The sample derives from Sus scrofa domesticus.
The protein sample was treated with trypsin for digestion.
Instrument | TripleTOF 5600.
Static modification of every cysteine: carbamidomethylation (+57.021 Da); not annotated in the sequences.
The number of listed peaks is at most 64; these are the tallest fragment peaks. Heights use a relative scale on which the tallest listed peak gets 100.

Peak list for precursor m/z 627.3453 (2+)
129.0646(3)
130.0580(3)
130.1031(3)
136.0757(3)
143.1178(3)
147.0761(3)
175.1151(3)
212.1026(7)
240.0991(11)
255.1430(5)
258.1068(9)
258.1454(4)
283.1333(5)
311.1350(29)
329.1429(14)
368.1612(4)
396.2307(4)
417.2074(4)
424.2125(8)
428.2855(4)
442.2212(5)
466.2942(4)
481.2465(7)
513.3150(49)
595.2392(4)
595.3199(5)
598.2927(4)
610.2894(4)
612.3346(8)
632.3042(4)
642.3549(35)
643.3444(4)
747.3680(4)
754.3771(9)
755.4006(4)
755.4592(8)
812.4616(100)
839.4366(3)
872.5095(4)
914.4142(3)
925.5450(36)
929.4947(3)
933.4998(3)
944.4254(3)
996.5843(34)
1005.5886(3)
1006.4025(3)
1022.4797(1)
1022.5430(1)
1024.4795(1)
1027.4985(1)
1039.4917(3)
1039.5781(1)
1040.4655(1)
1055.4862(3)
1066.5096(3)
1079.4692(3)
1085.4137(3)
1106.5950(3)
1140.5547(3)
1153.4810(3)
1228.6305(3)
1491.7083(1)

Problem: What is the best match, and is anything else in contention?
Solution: EQALGLEPALGR
Assignment confidence: almost certain

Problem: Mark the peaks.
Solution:
- b2-H2O, 240.0991
- b2, 258.1068
- b3-H2O, 311.1350
- b3, 329.1429
- b4-H2O, 424.2125
- b4, 442.2212
- b5-H2O, 481.2465
- y5, 513.3150
- b6-NH3, 595.3199
- b6, 612.3346
- y6, 642.3549
- y8, 812.4616
- y9, 925.5450
- y10, 996.5843
- b10, 1022.5430

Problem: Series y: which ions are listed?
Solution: y5, y6, y8, y9 and y10.

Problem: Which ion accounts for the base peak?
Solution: The peak at m/z 812.4616 belongs to y8, i.e. the last 8 residues (GLEPALGR), charge 1+.